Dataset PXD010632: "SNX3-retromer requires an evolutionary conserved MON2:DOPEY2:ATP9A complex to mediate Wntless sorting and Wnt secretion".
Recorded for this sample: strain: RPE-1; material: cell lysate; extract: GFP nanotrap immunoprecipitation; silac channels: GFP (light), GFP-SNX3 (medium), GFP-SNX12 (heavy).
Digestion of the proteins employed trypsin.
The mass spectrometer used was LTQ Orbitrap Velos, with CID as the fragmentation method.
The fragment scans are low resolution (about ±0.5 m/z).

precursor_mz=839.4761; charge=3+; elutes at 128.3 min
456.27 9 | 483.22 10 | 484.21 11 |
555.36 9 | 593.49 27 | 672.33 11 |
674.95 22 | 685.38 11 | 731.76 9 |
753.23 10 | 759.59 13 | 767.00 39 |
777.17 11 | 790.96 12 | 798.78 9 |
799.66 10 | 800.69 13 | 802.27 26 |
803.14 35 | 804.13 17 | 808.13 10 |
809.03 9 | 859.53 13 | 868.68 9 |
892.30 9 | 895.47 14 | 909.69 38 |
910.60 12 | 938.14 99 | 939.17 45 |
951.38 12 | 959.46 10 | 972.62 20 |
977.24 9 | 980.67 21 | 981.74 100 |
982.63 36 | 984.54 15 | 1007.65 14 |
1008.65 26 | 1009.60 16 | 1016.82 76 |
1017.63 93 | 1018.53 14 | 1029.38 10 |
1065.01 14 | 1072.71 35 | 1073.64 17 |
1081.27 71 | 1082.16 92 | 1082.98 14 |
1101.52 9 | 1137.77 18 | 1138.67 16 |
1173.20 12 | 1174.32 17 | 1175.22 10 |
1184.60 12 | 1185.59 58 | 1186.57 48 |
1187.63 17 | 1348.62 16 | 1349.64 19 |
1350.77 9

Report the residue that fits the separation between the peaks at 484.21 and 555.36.
Difference 71.15, in line with alanine (A) (residue mass 71.04).

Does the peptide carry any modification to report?
Yes, record a SILAC label on K25.

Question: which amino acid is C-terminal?
K = lysine.

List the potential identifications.
VAALEASGTLAALYPVAFSSHLVPK(+4)
How sure: very high, 99%
Other contenders: none

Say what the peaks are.
1185.59 y11; 593.49 y11^2+; 1348.62 y12; 674.95 y12^2+; 731.76 y13^2+; 767.00 y14^2+; 909.69 y17^2+; 938.14 y18^2+; 981.74 y19^2+; 1016.82 y20^2+; 484.21 b5; 555.36 b6; 984.54 b11; 1029.38 b21^2+; 895.47 b10-H2O; 972.62 y9-NH3 or y19-H2O^2+; 1186.57 y11 13C

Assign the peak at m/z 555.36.
That peak, m/z 555.36, is b6: the first 6 residues (VAALEA), charge 1+.

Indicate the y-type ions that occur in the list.
y11, y12, y13, y14, y17, y18, y19 and y20.

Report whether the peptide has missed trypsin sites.
None were missed.

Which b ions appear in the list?
b5, b6, b11 and b21.